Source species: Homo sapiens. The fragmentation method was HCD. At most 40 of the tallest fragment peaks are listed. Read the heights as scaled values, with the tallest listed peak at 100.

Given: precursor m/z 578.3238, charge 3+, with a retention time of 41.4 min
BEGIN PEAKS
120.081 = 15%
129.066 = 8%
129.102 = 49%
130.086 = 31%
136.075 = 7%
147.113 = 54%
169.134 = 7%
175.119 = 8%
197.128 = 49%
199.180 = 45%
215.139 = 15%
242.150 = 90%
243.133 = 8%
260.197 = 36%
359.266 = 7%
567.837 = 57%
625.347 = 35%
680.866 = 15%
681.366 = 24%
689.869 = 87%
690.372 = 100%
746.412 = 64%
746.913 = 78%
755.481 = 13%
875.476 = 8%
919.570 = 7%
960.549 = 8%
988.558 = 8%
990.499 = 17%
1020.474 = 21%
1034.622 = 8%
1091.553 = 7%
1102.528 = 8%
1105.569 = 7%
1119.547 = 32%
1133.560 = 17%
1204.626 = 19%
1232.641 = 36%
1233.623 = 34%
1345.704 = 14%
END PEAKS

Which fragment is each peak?
120.081	imm F
129.066	b2
129.102	y1-H2O
130.086	y1-NH3
147.113	y1
215.139	LE-CO internal
242.150	b3
243.133	LE internal
260.197	y2
359.266	y3
567.837	y10++
625.347	y11++
680.866	y12-H2O++
681.366	y12-H2O++ iso1
689.869	y12++
690.372	y12++ iso1
746.412	y13++
746.913	y13++ iso1
919.570	y8

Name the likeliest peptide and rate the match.
#1 GALLEDTNTFRGVVIK (0.99)

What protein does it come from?
Smad nuclear-interacting protein 1 (SNIP1, Q8TAD8), residues 230 to 245.